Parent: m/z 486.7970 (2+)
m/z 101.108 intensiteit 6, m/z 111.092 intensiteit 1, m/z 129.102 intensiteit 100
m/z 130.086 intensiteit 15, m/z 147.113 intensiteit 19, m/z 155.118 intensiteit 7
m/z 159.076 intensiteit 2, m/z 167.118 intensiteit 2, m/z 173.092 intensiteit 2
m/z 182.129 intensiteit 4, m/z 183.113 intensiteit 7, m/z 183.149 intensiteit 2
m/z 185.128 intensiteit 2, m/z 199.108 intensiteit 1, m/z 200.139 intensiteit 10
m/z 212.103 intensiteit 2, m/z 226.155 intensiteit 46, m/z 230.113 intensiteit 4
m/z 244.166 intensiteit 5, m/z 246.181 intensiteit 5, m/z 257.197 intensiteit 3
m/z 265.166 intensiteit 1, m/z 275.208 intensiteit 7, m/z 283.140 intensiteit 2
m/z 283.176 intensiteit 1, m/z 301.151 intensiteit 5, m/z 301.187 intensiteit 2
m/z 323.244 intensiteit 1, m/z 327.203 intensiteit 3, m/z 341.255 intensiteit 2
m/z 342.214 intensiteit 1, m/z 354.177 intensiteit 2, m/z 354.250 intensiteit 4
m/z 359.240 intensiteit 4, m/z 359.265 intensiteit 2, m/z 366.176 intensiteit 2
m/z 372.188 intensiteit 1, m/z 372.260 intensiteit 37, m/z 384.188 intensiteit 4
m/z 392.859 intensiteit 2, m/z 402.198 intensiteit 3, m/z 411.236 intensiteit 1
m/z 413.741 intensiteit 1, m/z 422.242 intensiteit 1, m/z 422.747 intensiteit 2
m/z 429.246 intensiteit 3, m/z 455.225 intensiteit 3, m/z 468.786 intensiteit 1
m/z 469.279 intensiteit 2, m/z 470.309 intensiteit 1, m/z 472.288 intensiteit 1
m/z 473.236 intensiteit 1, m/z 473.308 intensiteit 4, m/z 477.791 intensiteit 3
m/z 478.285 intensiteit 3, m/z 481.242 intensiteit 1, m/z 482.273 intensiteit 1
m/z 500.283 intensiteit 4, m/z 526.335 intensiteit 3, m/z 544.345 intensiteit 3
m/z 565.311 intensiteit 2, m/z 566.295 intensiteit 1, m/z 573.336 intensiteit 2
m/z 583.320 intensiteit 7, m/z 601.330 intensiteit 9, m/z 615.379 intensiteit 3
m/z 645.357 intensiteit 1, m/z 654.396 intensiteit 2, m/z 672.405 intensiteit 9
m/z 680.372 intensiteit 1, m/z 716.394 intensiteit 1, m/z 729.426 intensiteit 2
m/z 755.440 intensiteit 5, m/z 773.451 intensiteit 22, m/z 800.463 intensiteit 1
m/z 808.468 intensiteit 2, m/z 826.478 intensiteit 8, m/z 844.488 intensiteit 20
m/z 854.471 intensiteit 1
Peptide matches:
1. KATGAATPKK, probability 99%
Molecular formula: C42H77N13O13 | Calculated monoisotopic mass: 971.5764 Da | Mass error: +3.2 ppm | Bonds covered: 9 of 9 | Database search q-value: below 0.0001 | Precursor neutral mass: 971.579 Da | Order not fixed by the main ion series: none
Ions assigned: y1 (147.113), y2 (275.208), y3 (372.260), y4 (473.308), y5 (544.345), y6 (615.379), y7 (672.405), y8 (773.451), y9 (844.488), y9^2 (422.747), b2 (200.139), b3 (301.187), b5 (429.246), b6 (500.283), b7 (601.330), b9 (826.478), b9^2 (413.741), y1-H2O (129.102), y1-NH3 (130.086), y2-H2O (257.197), y3-H2O (354.250), y5-H2O (526.335), y7-H2O (654.396), y8-H2O (755.440), b2-H2O (182.129), b2-NH3 (183.113), b3-H2O (283.176), b5-H2O (411.236), b6-H2O (482.273), b7-H2O (583.320), b8-H2O (680.372), b9-H2O (808.468), a1 (101.108), a6 (472.288), a7 (573.336), p-H2O^2 (477.791), p-NH3^2 (478.285), internal-TG (159.076), internal-AT (173.092), internal-TP (199.108), internal-ATG-H2O (212.103), internal-PK (226.155), internal-ATG (230.113), internal-ATGA (301.151), internal-TPK (327.203)

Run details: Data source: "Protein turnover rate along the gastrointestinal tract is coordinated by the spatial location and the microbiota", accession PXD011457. This one is from Mus musculus. Epithelial cells were lysed in boiling SDS buffer, digested with LysC by FASP and fractionated by SAX into pH fractions. Mucus samples were prepared by FASP with guanidinium chloride. Analysis was by nanoLC-MS/MS on a Q Exactive. Fragmented using HCD.